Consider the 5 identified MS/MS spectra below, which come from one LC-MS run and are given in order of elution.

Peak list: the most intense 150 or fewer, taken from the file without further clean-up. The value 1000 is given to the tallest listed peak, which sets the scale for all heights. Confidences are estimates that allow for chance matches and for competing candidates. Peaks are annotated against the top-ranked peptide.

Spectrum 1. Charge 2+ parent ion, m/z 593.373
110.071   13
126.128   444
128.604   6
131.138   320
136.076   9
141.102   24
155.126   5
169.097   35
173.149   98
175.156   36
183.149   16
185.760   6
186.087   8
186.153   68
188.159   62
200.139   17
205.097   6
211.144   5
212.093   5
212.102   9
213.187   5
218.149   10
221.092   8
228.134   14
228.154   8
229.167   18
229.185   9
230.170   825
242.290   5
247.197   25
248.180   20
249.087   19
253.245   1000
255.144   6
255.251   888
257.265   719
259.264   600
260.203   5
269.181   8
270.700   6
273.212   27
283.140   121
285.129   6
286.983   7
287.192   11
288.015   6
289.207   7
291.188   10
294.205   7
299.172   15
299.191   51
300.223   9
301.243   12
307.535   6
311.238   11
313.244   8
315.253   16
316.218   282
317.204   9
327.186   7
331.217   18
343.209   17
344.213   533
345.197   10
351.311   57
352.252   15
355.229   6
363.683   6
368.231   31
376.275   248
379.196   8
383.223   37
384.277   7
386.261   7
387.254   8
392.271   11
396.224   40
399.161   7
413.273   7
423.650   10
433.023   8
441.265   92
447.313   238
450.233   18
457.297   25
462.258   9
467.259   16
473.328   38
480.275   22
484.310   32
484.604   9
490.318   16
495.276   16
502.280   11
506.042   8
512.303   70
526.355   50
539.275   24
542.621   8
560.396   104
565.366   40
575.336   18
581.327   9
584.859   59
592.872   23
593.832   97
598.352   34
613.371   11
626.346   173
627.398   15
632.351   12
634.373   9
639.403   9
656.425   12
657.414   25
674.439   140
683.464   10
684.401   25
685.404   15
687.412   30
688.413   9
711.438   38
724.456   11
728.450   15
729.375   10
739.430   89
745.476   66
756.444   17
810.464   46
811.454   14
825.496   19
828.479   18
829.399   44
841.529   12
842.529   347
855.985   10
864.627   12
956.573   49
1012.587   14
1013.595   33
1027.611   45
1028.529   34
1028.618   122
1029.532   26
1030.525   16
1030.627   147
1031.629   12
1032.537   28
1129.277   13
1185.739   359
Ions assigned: 376.275 [y1+], 447.313 [y2+], 560.396 [y3+], 674.439 [y4+], 745.476 [y5+], 842.529 [y6+], 344.213 [b1+], 441.265 [b2+], 512.303 [b3+], 626.346 [b4+], 739.430 [b5+], 810.464 [b6+], 656.425 [y4-H2O+], 657.414 [y4-NH3+], 728.450 [y5-NH3+], 825.496 [y6-NH3+], 495.276 [b3-NH3+], 316.218 [a1+], 413.273 [a2+], 484.310 [a3+], 598.352 [a4+], 711.438 [a5+], 584.859 [precursor-NH3++], 1185.739 [precursor+], 283.140 [internal PAN], 299.172 [internal ANL], 396.224 [internal PANL], 467.259 [internal PANLA], 230.170 [tag ion], 126.128 [reporter ion], 131.138 [reporter ion]
Leading candidate: [TMT6plex]-NPANLAK[TMT6plex]
Chance of being right: 0.99
Intensity explained: 47%
Species: Pisum sativum
Measured neutral mass: 1184.731 Da
Stretches of unproven order: none

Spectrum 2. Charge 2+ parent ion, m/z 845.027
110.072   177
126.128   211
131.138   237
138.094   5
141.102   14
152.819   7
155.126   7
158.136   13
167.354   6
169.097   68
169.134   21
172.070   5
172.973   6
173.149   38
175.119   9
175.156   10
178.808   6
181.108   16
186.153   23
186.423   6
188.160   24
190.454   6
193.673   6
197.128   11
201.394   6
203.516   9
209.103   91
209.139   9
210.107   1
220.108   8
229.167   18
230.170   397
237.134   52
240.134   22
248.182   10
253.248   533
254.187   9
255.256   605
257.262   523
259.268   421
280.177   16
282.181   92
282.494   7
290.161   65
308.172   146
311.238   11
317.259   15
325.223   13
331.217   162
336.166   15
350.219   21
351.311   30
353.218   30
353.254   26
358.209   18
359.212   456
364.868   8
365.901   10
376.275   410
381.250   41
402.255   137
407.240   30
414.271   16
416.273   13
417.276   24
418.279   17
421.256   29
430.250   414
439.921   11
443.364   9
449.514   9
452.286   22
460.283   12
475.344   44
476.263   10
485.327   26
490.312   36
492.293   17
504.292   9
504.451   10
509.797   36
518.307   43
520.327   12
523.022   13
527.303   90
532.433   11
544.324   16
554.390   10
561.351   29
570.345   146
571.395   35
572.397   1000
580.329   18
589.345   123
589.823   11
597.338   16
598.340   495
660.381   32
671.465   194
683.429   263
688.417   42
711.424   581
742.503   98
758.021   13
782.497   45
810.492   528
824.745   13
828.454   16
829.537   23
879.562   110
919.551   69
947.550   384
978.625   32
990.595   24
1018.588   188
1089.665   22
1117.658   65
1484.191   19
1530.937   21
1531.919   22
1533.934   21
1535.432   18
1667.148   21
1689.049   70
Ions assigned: 376.275 [y1+], 475.344 [y2+], 572.397 [y3+], 671.465 [y4+], 742.503 [y5+], 879.562 [y6+], 978.625 [y7+], 359.212 [b1+], 430.250 [b2+], 527.303 [b3+], 598.340 [b4+], 711.424 [b5+], 810.492 [b6+], 947.550 [b7+], 1018.588 [b8+], 509.797 [b8++], 1117.658 [b9+], 554.390 [y3-H2O+], 580.329 [b4-H2O+], 331.217 [a1+], 402.255 [a2+], 570.345 [a4+], 683.429 [a5+], 782.497 [a6+], 919.551 [a7+], 990.595 [a8+], 1089.665 [a9+], 1689.049 [precursor+], 141.102 [internal AP-CO], 169.097 [internal AP], 169.134 [internal VP-CO], 181.108 [internal HA-CO], 197.128 [internal VP], 209.103 [internal HA], 209.139 [internal VH-CO], 237.134 [internal VH], 240.134 [internal APA], 282.181 [internal PAI], 308.172 [internal VHA], 350.219 [internal IVH], 353.218 [internal APAI], 381.250 [internal PAIV], 407.240 [internal VHAV], 421.256 [internal AIVH], 518.307 [internal PAIVH], 589.345 [internal PAIVHA], 110.072 [immonium H], 230.170 [tag ion], 126.128 [reporter ion], 131.138 [reporter ion], 210.107 [internal HA M+1]
Leading candidate: [TMT6plex]-EAPAIVHAVPVK[TMT6plex]
Chance of being right: 0.99
Intensity explained: 71%
Species: Pisum sativum
Measured neutral mass: 1688.039 Da
Stretches of unproven order: none

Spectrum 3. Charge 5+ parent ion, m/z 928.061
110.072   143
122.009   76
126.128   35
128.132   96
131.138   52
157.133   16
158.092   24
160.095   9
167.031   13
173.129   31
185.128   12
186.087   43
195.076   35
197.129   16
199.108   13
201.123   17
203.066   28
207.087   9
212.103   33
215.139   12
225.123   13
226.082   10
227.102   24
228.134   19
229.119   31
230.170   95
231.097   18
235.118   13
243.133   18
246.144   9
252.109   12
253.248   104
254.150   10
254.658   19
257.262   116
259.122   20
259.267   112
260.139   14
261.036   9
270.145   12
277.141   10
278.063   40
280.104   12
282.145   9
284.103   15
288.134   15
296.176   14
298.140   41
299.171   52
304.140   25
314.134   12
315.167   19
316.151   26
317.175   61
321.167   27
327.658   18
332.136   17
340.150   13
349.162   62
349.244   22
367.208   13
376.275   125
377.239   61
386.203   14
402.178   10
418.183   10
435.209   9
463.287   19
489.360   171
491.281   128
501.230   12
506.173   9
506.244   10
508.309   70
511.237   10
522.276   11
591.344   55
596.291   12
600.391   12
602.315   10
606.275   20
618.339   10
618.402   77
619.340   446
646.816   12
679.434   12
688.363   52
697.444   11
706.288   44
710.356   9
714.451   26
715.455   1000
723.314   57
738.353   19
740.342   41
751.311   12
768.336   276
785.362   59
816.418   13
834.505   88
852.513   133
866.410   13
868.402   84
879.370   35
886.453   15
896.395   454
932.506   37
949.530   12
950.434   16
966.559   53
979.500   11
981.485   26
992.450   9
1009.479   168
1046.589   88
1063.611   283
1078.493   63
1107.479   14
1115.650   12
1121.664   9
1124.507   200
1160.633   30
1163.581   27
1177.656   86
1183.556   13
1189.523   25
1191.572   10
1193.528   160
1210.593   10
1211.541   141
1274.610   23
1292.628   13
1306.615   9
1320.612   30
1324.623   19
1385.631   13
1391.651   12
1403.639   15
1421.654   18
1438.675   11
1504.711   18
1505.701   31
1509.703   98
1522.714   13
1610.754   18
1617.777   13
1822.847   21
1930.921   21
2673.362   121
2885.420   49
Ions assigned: 376.275 [y1+], 489.360 [y2+], 618.402 [y3+], 715.455 [y4+], 852.513 [y5+], 966.559 [y6+], 1063.611 [y7+], 1177.656 [y8+], 2673.362 [y21+], 2885.420 [y23+], 377.239 [b1+], 491.281 [b2+], 619.340 [b3+], 768.336 [b4+], 896.395 [b5+], 1009.479 [b6+], 1124.507 [b7+], 1211.541 [b8+], 1324.623 [b9+], 1438.675 [b10+], 1509.703 [b11+], 600.391 [y3-H2O+], 697.444 [y4-H2O+], 834.505 [y5-H2O+], 949.530 [y6-NH3+], 1046.589 [y7-NH3+], 1160.633 [y8-NH3+], 602.315 [b3-NH3+], 751.311 [b4-NH3+], 879.370 [b5-NH3+], 992.450 [b6-NH3+], 1107.479 [b7-NH3+], 1193.528 [b8-H2O+], 1306.615 [b9-H2O+], 349.244 [a1+], 463.287 [a2+], 591.344 [a3+], 740.342 [a4+], 868.402 [a5+], 981.485 [a6+], 157.133 [internal AL-CO], 158.092 [internal NA-CO], 173.129 [internal SI-CO], 185.128 [internal AL], 186.087 [internal NA], 197.129 [internal LT-H2O], 199.108 [internal EP-CO], 201.123 [internal SI], 203.066 [internal DS], 212.103 [internal NP], 215.139 [internal LT], 225.123 [internal LE-H2O], 227.102 [internal EP], 228.134 [internal IN], 229.119 [internal LD], 231.097 [internal TE], 235.118 [internal HP], 243.133 [internal LE], 252.109 [internal NH], 260.139 [internal TW-CO], 278.063 [internal QC[+45.9877]], 288.134 [internal TW], 298.140 [internal LDS-H2O], 299.171 [internal INA], 315.167 [internal SIN], 316.151 [internal LDS], 349.162 [internal PNH], 386.203 [internal SINA], 402.178 [internal TWN], 506.173 [internal C[+45.9877]QLD], 506.244 [internal PDHR], 522.276 [internal HRVE], 110.072 [immonium H], 230.170 [tag ion], 126.128 [reporter ion], 128.132 [reporter ion], 131.138 [reporter ion]
Leading candidate: [+229.1629]-FNQC[+45.9877]QLDSINALEPDHRVESEAGLTETWNPNHPELK[+229.1629]
Chance of being right: 0.90
Measured neutral mass: 4635.269 Da

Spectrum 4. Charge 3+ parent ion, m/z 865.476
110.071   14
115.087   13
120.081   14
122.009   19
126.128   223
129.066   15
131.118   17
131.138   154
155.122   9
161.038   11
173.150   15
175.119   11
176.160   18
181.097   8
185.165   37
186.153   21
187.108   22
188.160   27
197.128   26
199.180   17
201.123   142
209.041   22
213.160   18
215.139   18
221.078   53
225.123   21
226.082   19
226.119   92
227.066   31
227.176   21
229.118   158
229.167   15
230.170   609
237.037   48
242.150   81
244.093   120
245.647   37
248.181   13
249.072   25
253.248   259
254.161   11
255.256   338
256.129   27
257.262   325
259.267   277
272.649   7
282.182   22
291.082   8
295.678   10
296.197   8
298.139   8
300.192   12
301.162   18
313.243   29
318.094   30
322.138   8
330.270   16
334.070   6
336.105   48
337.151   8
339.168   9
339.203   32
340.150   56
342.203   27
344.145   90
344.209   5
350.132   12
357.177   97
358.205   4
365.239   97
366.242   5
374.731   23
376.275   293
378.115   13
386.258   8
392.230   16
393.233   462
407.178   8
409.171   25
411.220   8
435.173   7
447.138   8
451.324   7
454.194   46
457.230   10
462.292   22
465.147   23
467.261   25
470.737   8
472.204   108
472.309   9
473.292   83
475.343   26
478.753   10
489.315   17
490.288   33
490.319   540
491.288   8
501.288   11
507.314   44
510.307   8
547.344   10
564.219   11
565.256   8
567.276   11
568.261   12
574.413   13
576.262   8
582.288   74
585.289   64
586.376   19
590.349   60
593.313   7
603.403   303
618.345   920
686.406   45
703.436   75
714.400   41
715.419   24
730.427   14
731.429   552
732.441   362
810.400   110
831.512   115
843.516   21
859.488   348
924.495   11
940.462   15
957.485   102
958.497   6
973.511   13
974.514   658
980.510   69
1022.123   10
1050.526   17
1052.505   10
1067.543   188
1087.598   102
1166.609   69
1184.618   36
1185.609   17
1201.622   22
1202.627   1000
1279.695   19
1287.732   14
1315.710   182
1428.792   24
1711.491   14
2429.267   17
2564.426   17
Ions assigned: 376.275 [y1+], 490.319 [y2+], 603.403 [y3+], 831.512 [y5+], 980.510 [y6+], 1067.543 [y7+], 1166.609 [y8+], 1279.695 [y9+], 393.233 [b1+], 490.288 [b2+], 618.345 [b3+], 731.429 [b4+], 859.488 [b5+], 974.514 [b6+], 1087.598 [b7+], 1202.627 [b8+], 1315.710 [b9+], 1428.792 [b10+], 472.309 [y2-H2O+], 473.292 [y2-NH3+], 586.376 [y3-NH3+], 715.419 [y4-NH3+], 1050.526 [y7-NH3+], 714.400 [b4-NH3+], 957.485 [b6-NH3+], 1184.618 [b8-H2O+], 365.239 [a1+], 462.292 [a2+], 590.349 [a3+], 703.436 [a4+], 185.165 [internal LV-CO], 187.108 [internal VS], 199.180 [internal IL-CO], 201.123 [internal DL-CO], 209.041 [internal SC[+45.9877]-CO], 213.160 [internal LV], 221.078 [internal C[+45.9877]V-CO], 226.119 [internal PQ], 227.176 [internal IL], 229.118 [internal DL], 237.037 [internal SC[+45.9877]], 242.150 [internal QL], 244.093 [internal QD], 249.072 [internal C[+45.9877]V], 282.182 [internal LVS-H2O], 300.192 [internal LVS], 318.094 [internal VSC[+45.9877]-H2O], 336.105 [internal VSC[+45.9877]], 339.203 [internal PQL], 342.203 [internal LDI], 344.145 [internal DLD], 357.177 [internal LQD], 378.115 [internal C[+45.9877]VE], 435.173 [internal VSC[+45.9877]V], 457.230 [internal DLDI], 465.147 [internal SC[+45.9877]VE], 467.261 [internal PQLQ], 472.204 [internal QDLD], 582.288 [internal PQLQD], 230.170 [tag ion], 126.128 [reporter ion], 131.138 [reporter ion], 366.242 [a1+ M+1], 491.288 [b2+ M+1], 958.497 [b6-NH3+ M+1]
Leading candidate: [+229.1629]-YPQLQDLDILVSC[+45.9877]VEINK[+229.1629]
Chance of being right: 0.90
Measured neutral mass: 2593.406 Da

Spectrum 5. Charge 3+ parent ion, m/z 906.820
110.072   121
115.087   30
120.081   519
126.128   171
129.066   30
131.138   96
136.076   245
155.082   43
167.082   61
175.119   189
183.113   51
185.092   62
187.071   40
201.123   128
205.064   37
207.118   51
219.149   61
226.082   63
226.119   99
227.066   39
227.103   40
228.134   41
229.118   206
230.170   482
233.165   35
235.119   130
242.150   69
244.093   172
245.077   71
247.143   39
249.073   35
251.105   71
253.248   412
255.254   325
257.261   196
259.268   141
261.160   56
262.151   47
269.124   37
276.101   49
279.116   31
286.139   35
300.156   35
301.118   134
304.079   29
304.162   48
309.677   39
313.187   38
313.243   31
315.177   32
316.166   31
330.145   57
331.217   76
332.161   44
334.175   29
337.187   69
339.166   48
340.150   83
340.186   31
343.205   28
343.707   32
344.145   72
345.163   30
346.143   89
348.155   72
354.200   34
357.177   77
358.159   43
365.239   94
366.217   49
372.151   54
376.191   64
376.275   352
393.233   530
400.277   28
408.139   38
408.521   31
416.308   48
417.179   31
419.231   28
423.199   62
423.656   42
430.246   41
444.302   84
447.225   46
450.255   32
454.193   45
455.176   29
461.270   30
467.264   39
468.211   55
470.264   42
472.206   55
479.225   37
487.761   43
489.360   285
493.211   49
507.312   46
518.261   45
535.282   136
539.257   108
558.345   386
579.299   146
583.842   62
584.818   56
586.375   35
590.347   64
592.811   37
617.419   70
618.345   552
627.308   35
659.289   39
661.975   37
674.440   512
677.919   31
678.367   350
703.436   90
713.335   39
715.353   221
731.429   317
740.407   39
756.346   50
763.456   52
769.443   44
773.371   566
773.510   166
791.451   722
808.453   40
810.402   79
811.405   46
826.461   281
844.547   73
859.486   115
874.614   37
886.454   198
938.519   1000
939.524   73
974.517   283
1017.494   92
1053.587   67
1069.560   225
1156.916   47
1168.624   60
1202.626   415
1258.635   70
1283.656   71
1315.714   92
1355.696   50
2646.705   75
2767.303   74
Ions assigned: 376.275 [y1+], 489.360 [y2+], 617.419 [y3+], 674.440 [y4+], 773.510 [y5+], 844.547 [y6+], 450.255 [b2+], 579.299 [b3+], 678.367 [b4+], 791.451 [b5+], 938.519 [b6+], 1069.560 [b7+], 1168.624 [b8+], 1283.656 [b9+], 763.456 [a5+], 228.134 [internal AVG], 286.139 [internal VDA], 300.156 [internal DAI], 334.175 [internal YAV], 340.150 [internal IDE-H2O], 346.143 [internal MVD], 358.159 [internal IDE], 408.139 [internal DEY], 417.179 [internal MVDA], 493.211 [internal FMVD], 120.081 [immonium F], 136.076 [immonium Y], 230.170 [tag ion], 126.128 [reporter ion], 131.138 [reporter ion], 939.524 [b6+ M+1]
Leading candidate: [TMT6plex]-GYEVLFMVDAIDEYAVGQLK[TMT6plex]
Chance of being right: 0.98
Intensity explained: 36%
Species: Pisum sativum
Measured neutral mass: 2717.438 Da
Stretches of unproven order: G1-Y2, A10-Y14

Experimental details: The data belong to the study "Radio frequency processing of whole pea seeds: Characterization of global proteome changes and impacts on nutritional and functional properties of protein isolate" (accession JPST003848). This one is from Lathyrus oleraceus subsp. oleraceus. The sample: material: seed protein isolate. Protease for the digest: trypsin. Spectrometer: Q Exactive.